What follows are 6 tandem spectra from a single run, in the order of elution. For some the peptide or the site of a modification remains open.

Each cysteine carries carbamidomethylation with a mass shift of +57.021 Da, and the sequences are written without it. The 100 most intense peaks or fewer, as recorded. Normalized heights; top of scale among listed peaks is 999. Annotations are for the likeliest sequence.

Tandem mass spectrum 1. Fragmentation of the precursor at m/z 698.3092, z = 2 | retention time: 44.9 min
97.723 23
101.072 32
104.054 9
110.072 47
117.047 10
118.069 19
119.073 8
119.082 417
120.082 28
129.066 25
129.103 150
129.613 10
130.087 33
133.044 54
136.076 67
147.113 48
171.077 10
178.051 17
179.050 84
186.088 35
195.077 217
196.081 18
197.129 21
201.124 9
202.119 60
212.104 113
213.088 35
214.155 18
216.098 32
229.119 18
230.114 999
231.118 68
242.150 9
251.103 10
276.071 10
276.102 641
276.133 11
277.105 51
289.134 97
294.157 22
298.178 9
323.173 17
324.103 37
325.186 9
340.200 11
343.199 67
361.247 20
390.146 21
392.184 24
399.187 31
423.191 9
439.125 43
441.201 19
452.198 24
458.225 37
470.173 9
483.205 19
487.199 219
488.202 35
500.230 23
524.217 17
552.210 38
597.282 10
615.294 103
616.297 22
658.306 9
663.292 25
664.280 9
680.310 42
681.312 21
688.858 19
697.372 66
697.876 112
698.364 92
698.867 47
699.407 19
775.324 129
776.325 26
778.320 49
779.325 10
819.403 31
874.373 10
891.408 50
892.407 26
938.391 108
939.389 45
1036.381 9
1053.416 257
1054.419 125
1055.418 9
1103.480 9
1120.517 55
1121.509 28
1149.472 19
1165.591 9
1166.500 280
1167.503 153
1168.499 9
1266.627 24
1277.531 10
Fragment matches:
101.07,Q immonium
133.04,C(cam) immonium
136.08,Y immonium
179.05,y1
201.12,internal ID-28
202.12,a2
212.10,b2-18
213.09,b2-17
214.16,internal QI-28
229.12,internal ID
230.11,b2
231.12,b2+i
242.15,internal QI
276.10,y2
277.11,y2+i
289.13,internal CK
324.10,internal YC
325.19,b3-18
340.20,internal KPN
343.20,b3
390.15,y3
392.18,internal IDY
441.20,b4-17
452.20,internal YCK
458.23,b4
470.17,y4-17
487.20,y4
488.20,y4+i
500.23,internal CKPN
552.21,internal IDYC
615.29,y5
616.30,y5+i
775.32,y6
776.33,y6+i
891.41,b7-18
892.41,b7-18+i
938.39,y7
939.39,y7+i
1036.38,y8-17
1053.42,y8
1054.42,y8+i
1055.42,y8+2i
1103.48,b9-17
1120.52,b9
1149.47,y9-17
1166.50,y9
1167.50,y9+i
1168.50,y9+2i
1277.53,y10-17
Proposed sequence: TQIDYCKPNPC 99%
Chemical formula: C58H90N16O20S2; Precursor error: +5.7 ppm; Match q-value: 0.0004

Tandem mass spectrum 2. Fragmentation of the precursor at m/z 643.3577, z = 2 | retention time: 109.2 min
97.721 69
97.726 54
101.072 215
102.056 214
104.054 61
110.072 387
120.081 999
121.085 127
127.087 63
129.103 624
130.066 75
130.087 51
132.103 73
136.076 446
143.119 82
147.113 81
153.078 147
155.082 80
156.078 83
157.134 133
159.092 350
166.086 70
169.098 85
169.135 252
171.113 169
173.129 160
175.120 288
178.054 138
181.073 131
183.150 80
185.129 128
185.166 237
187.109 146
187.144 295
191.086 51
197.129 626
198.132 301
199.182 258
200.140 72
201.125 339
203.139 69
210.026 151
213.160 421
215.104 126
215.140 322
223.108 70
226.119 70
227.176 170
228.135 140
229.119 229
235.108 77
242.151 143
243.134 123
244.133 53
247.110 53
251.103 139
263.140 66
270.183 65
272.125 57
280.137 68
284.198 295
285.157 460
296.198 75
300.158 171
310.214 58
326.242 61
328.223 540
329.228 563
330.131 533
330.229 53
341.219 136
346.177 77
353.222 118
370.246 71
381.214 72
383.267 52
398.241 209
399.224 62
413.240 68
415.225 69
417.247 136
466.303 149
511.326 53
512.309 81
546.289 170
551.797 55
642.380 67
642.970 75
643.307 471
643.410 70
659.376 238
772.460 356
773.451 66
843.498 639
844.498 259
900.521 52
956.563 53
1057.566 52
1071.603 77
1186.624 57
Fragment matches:
102.06,E immonium
175.12,y1
187.11,a2
215.10,b2
330.13,b3
413.24,y7-18^2
417.25,y3
546.29,y4
659.38,y5
772.46,y6
843.50,y7
844.50,y7+i
1071.60,y9
1186.62,y10
Proposed sequence: VDDIALLELER 99%
Chemical formula: C56H96N14O20; Precursor error: +6.5 ppm; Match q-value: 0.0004

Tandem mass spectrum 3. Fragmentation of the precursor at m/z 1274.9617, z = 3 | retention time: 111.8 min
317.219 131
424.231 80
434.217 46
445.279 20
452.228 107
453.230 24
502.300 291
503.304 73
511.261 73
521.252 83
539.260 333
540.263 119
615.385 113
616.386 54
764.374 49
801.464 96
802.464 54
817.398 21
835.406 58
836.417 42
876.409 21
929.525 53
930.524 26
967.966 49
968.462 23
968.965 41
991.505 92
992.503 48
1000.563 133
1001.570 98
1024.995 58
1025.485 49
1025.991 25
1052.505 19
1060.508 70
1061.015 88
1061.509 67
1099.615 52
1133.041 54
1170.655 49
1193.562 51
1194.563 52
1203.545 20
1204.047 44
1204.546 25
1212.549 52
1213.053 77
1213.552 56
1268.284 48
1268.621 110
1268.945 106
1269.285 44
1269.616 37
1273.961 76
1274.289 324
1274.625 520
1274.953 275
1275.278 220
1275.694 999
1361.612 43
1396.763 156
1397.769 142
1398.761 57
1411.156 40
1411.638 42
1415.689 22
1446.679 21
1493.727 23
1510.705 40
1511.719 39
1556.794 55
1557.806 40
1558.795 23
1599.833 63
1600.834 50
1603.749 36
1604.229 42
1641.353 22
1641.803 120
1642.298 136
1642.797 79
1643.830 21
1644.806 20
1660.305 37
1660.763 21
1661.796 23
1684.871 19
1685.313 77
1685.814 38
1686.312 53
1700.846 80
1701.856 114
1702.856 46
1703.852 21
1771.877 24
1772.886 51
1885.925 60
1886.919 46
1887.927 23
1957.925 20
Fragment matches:
317.22,y3
424.23,a5
434.22,b5-18
445.28,y4
452.23,b5
453.23,b5+i
502.30,y5
503.30,y5+i
511.26,a6
521.25,b6-18
539.26,b6
540.26,b6+i
615.39,y6
616.39,y6+i
764.37,b8
801.46,y7
802.46,y7+i
817.40,b9-18
835.41,b9
929.53,y8
930.52,y8+i
967.97,b20^2
968.46,b20^2+i
968.97,b20^2+2i
991.51,b11
992.50,b11+i
1000.56,y9
1001.57,y9+i
1060.51,b12-18
1061.51,b12-18+i
1099.62,y10
1133.04,b24^2
1170.66,y11
1193.56,b13
1194.56,b13+i
1204.05,b25-18^2
1204.55,b25-18^2+i
1268.28,prec-18^3
1268.62,prec-18^3+i
1268.95,prec-18^3+2i
1269.29,prec-18^3+3i
1274.29,prec^3
1274.63,prec^3+i
1274.95,prec^3+2i
1275.28,prec^3+3i
1361.61,b28^2
1396.76,y13
1397.77,y13+i
1398.76,y13+2i
1411.16,b29^2
1415.69,y27^2
1446.68,b30^2
1493.73,y29^2
1510.71,b31^2
1556.79,y14
1557.81,y14+i
1603.75,b32^2
1641.80,y32^2
1642.30,y32^2+i
1642.80,y32^2+2i
1643.83,y15
1660.31,b33^2
1685.31,y33^2
1685.81,y33^2+i
1686.31,y33^2+2i
1700.85,y16
1701.86,y16+i
1702.86,y16+2i
1703.85,y16+3i
1771.88,y17
1772.89,y17+i
1957.93,y19
Proposed sequence: GGLSHSPQAGVSDKEGENLAN[Deamidated]AGSCPEAVAQWIGQLGK at M+2 85%; else GGLSHSPQAGVSDKEGENLANAGSCPEAVAQWIGQLGK at M+3 5%
The extra dalton could be deamidation or an isotope peak.
Chemical formula: C161H254N48O58S

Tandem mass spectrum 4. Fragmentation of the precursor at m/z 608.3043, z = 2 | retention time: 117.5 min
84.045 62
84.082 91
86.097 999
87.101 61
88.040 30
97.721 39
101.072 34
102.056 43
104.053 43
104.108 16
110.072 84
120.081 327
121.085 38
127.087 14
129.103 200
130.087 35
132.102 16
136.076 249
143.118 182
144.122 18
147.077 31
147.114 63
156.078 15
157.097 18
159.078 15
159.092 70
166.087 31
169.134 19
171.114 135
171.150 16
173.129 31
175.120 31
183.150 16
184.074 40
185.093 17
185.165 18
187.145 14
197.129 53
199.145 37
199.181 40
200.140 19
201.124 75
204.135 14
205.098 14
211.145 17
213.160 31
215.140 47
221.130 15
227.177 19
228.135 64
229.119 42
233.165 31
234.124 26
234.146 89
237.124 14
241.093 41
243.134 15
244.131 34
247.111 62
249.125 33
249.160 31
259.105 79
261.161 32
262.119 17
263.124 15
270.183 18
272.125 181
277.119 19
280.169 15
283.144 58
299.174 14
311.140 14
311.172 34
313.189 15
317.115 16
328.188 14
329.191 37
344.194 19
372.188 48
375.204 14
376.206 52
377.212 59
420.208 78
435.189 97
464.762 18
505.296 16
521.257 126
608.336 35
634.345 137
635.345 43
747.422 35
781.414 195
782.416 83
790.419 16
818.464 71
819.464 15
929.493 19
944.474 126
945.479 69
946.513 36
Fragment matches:
84.05,E-18 immonium
84.08,K-17 immonium
86.10,L/I immonium
87.10,L/I immonium+i
88.04,D immonium
102.06,E immonium
120.08,F immonium
121.09,F immonium+i
129.10,y1-18
130.09,y1-17
136.08,Y immonium
147.11,y1
159.08,internal TG
187.15,internal IT-28
197.13,internal IT-18
215.14,internal IT
233.17,internal FI-28
234.15,y2
244.13,a2
261.16,internal FI
272.13,b2
283.14,internal YF-28
311.14,internal YF
420.21,y4
435.19,b3
521.26,y5
634.35,y6
635.35,y6+i
781.41,y7
782.42,y7+i
944.47,y8
945.48,y8+i
Proposed sequence: [Carbamyl]-DIYFITGESK 80%

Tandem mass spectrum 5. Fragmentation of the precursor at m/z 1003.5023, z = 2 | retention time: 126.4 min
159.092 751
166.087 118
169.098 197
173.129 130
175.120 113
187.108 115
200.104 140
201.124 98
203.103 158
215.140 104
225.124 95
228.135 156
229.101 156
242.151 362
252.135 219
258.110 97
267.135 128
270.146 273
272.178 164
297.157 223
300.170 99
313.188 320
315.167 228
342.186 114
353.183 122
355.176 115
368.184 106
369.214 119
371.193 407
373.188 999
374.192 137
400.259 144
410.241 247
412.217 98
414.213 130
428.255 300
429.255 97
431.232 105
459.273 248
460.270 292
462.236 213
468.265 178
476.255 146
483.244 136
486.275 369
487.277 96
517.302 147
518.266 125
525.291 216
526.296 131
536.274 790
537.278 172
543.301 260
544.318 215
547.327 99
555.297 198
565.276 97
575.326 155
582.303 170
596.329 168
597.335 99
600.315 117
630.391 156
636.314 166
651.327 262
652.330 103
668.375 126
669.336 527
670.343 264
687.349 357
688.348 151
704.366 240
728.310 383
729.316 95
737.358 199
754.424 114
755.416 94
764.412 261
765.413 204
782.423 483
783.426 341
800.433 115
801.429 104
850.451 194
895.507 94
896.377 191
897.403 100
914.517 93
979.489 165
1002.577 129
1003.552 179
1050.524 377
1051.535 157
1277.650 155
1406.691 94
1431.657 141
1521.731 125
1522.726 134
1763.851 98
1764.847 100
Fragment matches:
175.12,y1
225.12,b2-17
242.15,b2
353.18,b3-18
371.19,b3
565.28,y4
582.30,y10^2
636.31,y5
737.36,y6
850.45,y7
979.49,y8
1050.52,y9
1051.54,y9+i
1277.65,y11
1406.69,y12
1521.73,y13
1522.73,y13+i
1763.85,y15
1764.85,y15+i
Proposed sequence: IQELDENLAELTANFER at M+1 99%
Chemical formula: C86H137N23O32; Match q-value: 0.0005

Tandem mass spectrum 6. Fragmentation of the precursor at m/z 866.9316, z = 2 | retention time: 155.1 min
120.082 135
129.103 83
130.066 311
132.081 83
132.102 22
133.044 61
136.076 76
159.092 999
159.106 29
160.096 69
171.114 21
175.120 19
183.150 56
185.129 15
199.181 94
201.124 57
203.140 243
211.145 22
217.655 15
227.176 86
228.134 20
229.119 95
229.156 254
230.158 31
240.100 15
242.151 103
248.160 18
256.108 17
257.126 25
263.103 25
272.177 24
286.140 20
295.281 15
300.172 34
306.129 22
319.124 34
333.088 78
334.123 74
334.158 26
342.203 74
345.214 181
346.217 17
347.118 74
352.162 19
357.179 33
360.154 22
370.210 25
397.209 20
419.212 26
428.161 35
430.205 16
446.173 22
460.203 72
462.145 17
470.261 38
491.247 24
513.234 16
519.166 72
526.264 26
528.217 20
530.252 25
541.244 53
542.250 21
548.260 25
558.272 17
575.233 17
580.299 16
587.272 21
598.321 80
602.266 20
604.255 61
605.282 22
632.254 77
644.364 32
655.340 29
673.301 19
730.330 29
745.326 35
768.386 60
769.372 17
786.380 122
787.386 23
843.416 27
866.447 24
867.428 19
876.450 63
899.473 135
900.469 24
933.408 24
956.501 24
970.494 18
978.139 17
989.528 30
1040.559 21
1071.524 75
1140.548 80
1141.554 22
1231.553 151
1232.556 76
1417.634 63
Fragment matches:
133.04,C(cam) immonium
159.09,W immonium
160.10,W immonium+i
185.13,y2-18
201.12,a2
203.14,y2
229.12,b2
286.14,internal LGD
333.09,internal GDC
342.20,b3
357.18,internal DIQ
370.21,internal IQQ
446.17,internal LGDC
460.20,internal CWL
462.15,internal DCW
470.26,b4
519.17,internal GDCW
575.23,internal DCWL
580.30,b5-18
598.32,b5
655.34,b6
768.39,b7-18
769.37,b7-17
786.38,b7
787.39,b7+i
899.47,b8
900.47,b8+i
956.50,b9
1071.52,b10
1231.55,b11
1232.56,b11+i
1417.63,b12
Proposed sequence: LDIQQGMLGDCWLLA 99%
Chemical formula: C76H121N19O23S2; Precursor error: +9.4 ppm; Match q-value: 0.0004

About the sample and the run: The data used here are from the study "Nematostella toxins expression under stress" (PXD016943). The sample was taken from Nematostella vectensis. The study asks how abiotic stress affects venom (toxin) production in the sea anemone Nematostella vectensis from populations along a latitudinal cline. For proteomics, female polyps from a Massachusetts and a North Carolina population were exposed to a combined stress (heat, salinity, UV) or kept at control conditions, and their proteomes were compared by label-free quantification, with control and stress samples run in pairs and technical triplicates. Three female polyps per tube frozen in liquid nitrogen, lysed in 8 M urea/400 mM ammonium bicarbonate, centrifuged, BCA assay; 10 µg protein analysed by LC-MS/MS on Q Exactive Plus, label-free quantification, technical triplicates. Experimental condition: material: whole polyps (3 females pooled); strain: North Carolina population; treatment: control (20 °C, normal conditions). Digest: trypsin. Method used for fragmentation: HCD.